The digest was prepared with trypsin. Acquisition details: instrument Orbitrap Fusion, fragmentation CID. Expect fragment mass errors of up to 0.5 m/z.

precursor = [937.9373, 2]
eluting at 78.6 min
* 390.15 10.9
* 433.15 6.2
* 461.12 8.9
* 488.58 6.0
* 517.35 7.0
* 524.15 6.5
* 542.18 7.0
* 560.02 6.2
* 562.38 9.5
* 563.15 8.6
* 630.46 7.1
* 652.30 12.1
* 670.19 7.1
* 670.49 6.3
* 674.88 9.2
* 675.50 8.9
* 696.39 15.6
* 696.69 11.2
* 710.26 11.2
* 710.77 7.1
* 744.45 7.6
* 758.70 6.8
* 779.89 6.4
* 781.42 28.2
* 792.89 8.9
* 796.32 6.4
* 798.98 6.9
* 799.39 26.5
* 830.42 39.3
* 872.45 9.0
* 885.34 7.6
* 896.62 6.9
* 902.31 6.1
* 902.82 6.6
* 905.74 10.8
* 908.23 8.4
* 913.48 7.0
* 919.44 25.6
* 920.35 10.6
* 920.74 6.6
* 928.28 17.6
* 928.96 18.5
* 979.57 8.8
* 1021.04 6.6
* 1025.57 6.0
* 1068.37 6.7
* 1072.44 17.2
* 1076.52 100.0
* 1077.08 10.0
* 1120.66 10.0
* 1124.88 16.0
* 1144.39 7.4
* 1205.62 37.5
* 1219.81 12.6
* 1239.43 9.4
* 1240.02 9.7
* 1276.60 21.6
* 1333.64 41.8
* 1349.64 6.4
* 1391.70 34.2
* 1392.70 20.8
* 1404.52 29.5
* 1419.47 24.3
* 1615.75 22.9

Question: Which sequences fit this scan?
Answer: GSAPSAAGAEPAFDEAADLK (99%)

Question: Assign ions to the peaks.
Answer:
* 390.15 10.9 none
* 433.15 6.2 none
* 461.12 8.9 none
* 488.58 6.0 none
* 517.35 7.0 y5
* 524.15 6.5 b7-H2O
* 542.18 7.0 b7
* 560.02 6.2 none
* 562.38 9.5 none
* 563.15 8.6 none
* 630.46 7.1 none
* 652.30 12.1 b9-H2O
* 670.19 7.1 b9
* 670.49 6.3 none
* 674.88 9.2 none
* 675.50 8.9 none
* 696.39 15.6 none
* 696.69 11.2 none
* 710.26 11.2 none
* 710.77 7.1 none
* 744.45 7.6 y7-NH3
* 758.70 6.8 none
* 779.89 6.4 none
* 781.42 28.2 b10-H2O
* 792.89 8.9 none
* 796.32 6.4 none
* 798.98 6.9 none
* 799.39 26.5 b10
* 830.42 39.3 y17^2+
* 872.45 9.0 none
* 885.34 7.6 none
* 896.62 6.9 b11
* 902.31 6.1 none
* 902.82 6.6 none
* 905.74 10.8 none
* 908.23 8.4 none
* 913.48 7.0 none
* 919.44 25.6 none
* 920.35 10.6 none
* 920.74 6.6 none
* 928.28 17.6 none
* 928.96 18.5 parent-H2O^2+
* 979.57 8.8 y9
* 1021.04 6.6 none
* 1025.57 6.0 none
* 1068.37 6.7 none
* 1072.44 17.2 none
* 1076.52 100.0 y10
* 1077.08 10.0 none
* 1120.66 10.0 none
* 1124.88 16.0 none
* 1144.39 7.4 none
* 1205.62 37.5 y11
* 1219.81 12.6 none
* 1239.43 9.4 none
* 1240.02 9.7 none
* 1276.60 21.6 y12
* 1333.64 41.8 y13
* 1349.64 6.4 none
* 1391.70 34.2 none
* 1392.70 20.8 none
* 1404.52 29.5 none
* 1419.47 24.3 none
* 1615.75 22.9 b18

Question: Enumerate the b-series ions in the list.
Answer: b7, b9, b10, b11 and b18.

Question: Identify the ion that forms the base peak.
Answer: The ion y10 accounts for m/z 1076.52: the last 10 residues (PAFDEAADLK), charge 1+.